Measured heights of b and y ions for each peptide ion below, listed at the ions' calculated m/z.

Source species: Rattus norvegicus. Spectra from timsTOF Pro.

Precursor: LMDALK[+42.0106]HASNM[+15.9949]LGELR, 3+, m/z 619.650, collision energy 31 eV
245.132 32 b2
288.203 6 y2
294.179 89 y5 2+
360.159 44 b3
417.246 37 y3
431.196 25 b4
474.267 45 y4
562.282 42 b10 2+
572.282 45 y10 2+
587.351 41 y5
635.800 47 b11 2+
657.335 43 y11 2+
713.877 57 y12 2+
714.385 49 b6
734.387 34 y6
749.396 55 y13 2+
806.909 100 y14 2+
848.429 35 y7
872.429 40 y15 2+
922.482 13 b8
935.461 77 y8
1006.499 33 y9
1009.514 48 b9
1143.557 32 y10
1270.592 12 b11
1313.663 33 y11

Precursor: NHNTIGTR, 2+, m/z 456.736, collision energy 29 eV
252.109 23 b2
276.167 9 y2
333.188 27 y3
366.152 12 b3
446.272 18 y4
467.200 6 b4
547.320 41 y5
580.284 4 b5
637.305 3 b6
661.363 100 y6
738.353 7 b7
798.422 6 y7

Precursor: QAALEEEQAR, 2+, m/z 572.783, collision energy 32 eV
200.103 10 b2
246.156 15 y2
271.140 19 b3
374.215 33 y3
384.224 8 b4
503.257 36 y4
513.267 6 b5
632.300 63 y5
642.309 11 b6
761.342 100 y6
771.352 6 b7
874.427 43 y7
899.411 6 b8
945.464 53 y8
970.448 3 b9
1016.501 11 y9

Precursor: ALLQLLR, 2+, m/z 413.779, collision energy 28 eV
288.203 22 y2
298.213 11 b3
401.287 54 y3
529.346 100 y4
642.430 43 y5
652.439 32 b6
755.514 16 y6

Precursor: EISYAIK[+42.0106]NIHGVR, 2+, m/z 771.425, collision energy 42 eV
243.134 26 b2
274.187 29 y2
330.166 33 b3
331.209 41 y3
468.268 50 y4
493.229 29 b4
564.266 56 b5
581.352 30 y5
677.350 9 b6
695.395 99 y6
847.456 29 b7
865.500 100 y7
961.499 26 b8
978.584 53 y8
1049.621 57 y9
1074.583 5 b9
1211.642 3 b10
1212.685 19 y10
1299.717 16 y11
1367.732 9 b12

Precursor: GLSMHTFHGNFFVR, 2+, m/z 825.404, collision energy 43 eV
627.292 45 b6
682.367 53 y5
739.389 54 y6
774.360 52 b7
876.448 29 y7
911.419 100 b8
1023.516 40 y8
1124.564 37 y9
1261.623 25 y10
1392.663 12 y11

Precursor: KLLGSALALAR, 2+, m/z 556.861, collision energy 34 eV
355.270 53 b3
359.240 68 y3
430.277 93 y4
499.324 71 b5
543.361 90 y5
701.430 63 y7
754.482 59 b8
758.452 50 y8
867.566 100 b9
871.536 76 y9
984.620 54 y10

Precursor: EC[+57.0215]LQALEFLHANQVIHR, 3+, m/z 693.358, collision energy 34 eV
290.081 28 b2
403.165 38 b3
425.262 11 y3
487.768 40 y8 2+
531.223 41 b4
544.310 13 y9 2+
602.260 16 b5
617.844 100 y10 2+
682.365 41 y11 2+
738.907 35 y12 2+
766.432 72 y6
774.426 78 y13 2+
837.469 21 y7
838.455 63 y14 2+
894.997 47 y15 2+
974.528 6 y8
1087.612 13 y9

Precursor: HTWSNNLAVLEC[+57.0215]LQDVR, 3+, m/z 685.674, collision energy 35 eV
274.187 80 y2
370.659 59 b6 2+
389.214 45 y3
395.697 76 y6 2+
425.193 74 b3
427.201 34 b7 2+
462.720 95 b8 2+
512.225 25 b4
512.254 38 b9 2+
516.761 57 y8 2+
517.273 62 y4
568.796 53 b10 2+
626.268 41 b5
630.357 8 y5
740.311 100 b6
790.388 42 y6
853.395 24 b7
919.430 97 y7
924.432 53 b8
1023.501 51 b9
1032.514 39 y8
1131.583 17 y9
1136.585 57 b10
1202.620 22 y10
1265.627 34 b11
1425.658 21 b12

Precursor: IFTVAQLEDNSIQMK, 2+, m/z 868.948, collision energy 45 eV
362.207 100 b3
406.212 23 y3
461.276 47 b4
519.296 30 y4
532.313 45 b5
606.328 87 y5
660.372 58 b6
773.456 58 b7
835.398 50 y7
964.440 36 y8
1077.525 30 y9
1205.583 28 y10
1276.620 46 y11
1476.736 40 y13

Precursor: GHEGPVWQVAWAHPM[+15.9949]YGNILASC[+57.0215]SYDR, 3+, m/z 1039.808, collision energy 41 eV
324.130 70 b3
728.349 100 b13 2+
763.352 66 b7
858.341 90 y7
891.411 52 b8
935.914 74 y16 2+
1084.509 47 y9
1130.542 58 b20 2+
1178.036 44 y20 2+

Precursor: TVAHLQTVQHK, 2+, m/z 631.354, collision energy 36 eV
272.160 40 b3
284.172 56 y2
409.219 84 b4
412.230 49 y3
511.299 71 y4
522.303 49 b5
612.346 37 y5
650.362 45 b6
740.405 100 y6
751.410 14 b7
850.478 28 b8
853.489 75 y7
978.537 58 b9
990.548 27 y8
1061.585 34 y9
1115.596 13 b10

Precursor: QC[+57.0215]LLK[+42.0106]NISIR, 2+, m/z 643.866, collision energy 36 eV
288.203 20 y2
289.096 83 b2
375.235 49 y3
402.181 34 b3
488.319 100 y4
515.265 35 b4
602.362 33 y5
685.370 19 b5
772.468 43 y6
799.413 10 b6
885.552 64 y7
912.497 12 b7
998.636 36 y8
999.529 33 b8
1158.666 34 y9

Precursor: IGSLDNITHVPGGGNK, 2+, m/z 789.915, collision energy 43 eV
261.156 56 y2
318.177 24 y3
371.229 37 b4
375.199 35 y4
486.256 58 b5
529.273 100 y6
600.299 39 b6
628.341 32 y7
713.383 48 b7
765.400 38 y8
814.430 27 b8
866.448 55 y9
951.489 45 b9
1050.558 40 b10
1093.575 47 y11
1204.632 21 b12
1208.602 40 y12
1318.675 30 b14